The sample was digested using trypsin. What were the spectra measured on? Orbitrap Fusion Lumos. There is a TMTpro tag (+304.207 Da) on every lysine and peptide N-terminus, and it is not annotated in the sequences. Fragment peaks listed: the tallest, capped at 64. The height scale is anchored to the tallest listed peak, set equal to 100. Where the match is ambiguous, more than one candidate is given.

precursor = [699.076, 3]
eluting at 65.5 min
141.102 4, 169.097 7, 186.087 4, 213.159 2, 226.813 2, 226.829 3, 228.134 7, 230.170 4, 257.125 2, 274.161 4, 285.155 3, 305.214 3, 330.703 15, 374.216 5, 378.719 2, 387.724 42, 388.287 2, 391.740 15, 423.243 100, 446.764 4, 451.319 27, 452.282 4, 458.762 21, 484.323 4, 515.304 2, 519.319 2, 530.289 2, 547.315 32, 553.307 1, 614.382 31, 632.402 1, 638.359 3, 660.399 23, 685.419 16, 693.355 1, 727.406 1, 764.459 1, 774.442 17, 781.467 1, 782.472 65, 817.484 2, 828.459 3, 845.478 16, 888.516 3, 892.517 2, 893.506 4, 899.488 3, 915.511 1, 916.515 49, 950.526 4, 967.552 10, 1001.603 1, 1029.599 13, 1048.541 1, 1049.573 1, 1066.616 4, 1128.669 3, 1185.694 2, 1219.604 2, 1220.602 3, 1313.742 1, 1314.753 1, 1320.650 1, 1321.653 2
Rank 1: NGALNAAIVGQPAYK
Estimated probability: 99%
Intensity explained: 62% | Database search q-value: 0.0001 | Order taken from the database: N1-A3
Fragment assignments:
141.102 4 PA-CO internal, 169.097 7 PA internal, 186.087 4 NA internal, 213.159 2 IV internal, 226.813 2 n/a, 226.829 3 n/a, 228.134 7 LN internal, 230.170 4 n/a, 257.125 2 NAA internal, 274.161 4 n/a, 285.155 3 VGQ internal, 305.214 3 intact tag, 330.703 15 n/a, 374.216 5 n/a, 378.719 2 n/a, 387.724 42 n/a, 388.287 2 n/a, 391.740 15 y4++, 423.243 100 n/a, 446.764 4 n/a, 451.319 27 y1+, 452.282 4 n/a, 458.762 21 n/a, 484.323 4 n/a, 515.304 2 n/a, 519.319 2 a3+, 530.289 2 b3-NH3+, 547.315 32 b3+, 553.307 1 n/a, 614.382 31 y2+, 632.402 1 a4+, 638.359 3 n/a, 660.399 23 b4+, 685.419 16 y3+, 693.355 1 n/a, 727.406 1 n/a, 764.459 1 y4-H2O+, 774.442 17 b5+, 781.467 1 n/a, 782.472 65 y4+, 817.484 2 a6+, 828.459 3 b6-NH3+, 845.478 16 b6+, 888.516 3 a7+, 892.517 2 n/a, 893.506 4 y5-NH3+, 899.488 3 b7-NH3+, 915.511 1 n/a, 916.515 49 b7+, 950.526 4 y6-NH3+, 967.552 10 y6+, 1001.603 1 a8+, 1029.599 13 b8+, 1048.541 1 n/a, 1049.573 1 n/a, 1066.616 4 y7+, 1128.669 3 b9+, 1185.694 2 b10+, 1219.604 2 n/a, 1220.602 3 n/a, 1313.742 1 b11+, 1314.753 1 b11+ isotope, 1320.650 1 n/a, 1321.653 2 n/a
Probably mixed in: FWHTGNGYTNEPVLR, 3+, precursor 699.03. Ions: y4+ 484.323, b2+ 638.359, y6+ 727.406, y9+ 1048.541, y11+ 1219.604, y12+ 1320.650